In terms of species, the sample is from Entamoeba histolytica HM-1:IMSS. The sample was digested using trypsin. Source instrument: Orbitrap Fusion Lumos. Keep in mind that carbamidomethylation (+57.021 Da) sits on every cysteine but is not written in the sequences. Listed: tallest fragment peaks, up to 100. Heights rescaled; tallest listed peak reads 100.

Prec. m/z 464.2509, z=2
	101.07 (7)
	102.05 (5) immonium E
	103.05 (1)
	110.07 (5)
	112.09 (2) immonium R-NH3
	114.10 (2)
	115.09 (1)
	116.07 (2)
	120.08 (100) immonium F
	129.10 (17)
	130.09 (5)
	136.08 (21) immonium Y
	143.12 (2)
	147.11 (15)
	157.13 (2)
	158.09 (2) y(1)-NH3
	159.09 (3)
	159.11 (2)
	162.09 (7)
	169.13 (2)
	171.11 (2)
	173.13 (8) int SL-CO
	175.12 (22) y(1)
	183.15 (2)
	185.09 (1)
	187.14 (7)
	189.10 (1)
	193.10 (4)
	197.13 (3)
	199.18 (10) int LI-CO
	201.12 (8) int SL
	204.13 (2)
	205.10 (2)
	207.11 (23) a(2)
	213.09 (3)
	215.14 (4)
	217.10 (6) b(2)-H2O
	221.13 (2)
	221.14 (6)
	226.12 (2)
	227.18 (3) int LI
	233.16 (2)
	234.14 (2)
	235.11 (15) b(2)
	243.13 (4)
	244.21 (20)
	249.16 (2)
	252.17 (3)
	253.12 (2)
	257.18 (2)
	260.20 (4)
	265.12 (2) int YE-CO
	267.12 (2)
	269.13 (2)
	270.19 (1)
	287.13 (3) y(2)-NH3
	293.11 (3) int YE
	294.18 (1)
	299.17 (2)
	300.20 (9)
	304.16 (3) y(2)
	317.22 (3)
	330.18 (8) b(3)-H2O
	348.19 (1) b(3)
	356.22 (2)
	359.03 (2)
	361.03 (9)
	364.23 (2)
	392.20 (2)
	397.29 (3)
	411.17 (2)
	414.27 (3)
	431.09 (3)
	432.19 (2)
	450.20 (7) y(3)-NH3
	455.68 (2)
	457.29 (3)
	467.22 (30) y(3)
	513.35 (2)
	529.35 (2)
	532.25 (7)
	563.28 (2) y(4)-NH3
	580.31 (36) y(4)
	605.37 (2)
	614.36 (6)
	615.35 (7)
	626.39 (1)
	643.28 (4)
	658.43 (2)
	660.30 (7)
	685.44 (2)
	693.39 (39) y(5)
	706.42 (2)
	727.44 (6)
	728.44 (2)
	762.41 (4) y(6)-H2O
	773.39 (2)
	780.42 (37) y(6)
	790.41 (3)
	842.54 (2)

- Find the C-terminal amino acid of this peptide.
  Arginine [R].

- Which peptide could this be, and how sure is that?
  FSLIYER
Conf.: 0.99

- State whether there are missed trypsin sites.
  None.

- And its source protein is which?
  Uncharacterized protein (EHI_030450, C4M457), residues 695 to 701.